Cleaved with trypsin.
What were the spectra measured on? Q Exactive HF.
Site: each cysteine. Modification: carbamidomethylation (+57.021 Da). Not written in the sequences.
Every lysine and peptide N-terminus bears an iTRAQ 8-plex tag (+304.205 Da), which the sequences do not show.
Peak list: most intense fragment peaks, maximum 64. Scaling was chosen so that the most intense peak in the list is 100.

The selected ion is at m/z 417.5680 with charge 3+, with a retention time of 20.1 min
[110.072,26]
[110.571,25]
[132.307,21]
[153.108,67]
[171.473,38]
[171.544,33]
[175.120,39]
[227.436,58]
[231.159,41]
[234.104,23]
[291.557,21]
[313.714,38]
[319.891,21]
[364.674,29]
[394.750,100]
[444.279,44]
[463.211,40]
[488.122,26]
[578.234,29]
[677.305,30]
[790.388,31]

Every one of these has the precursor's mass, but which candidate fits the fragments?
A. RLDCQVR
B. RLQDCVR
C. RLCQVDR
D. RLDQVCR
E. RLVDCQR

It is E, RLVDCQR.

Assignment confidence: secure
Identified fragments:
394.750: b4++
231.159: b1++
463.211: y3
175.120: y1
790.388: y6
677.305: y5
578.234: y4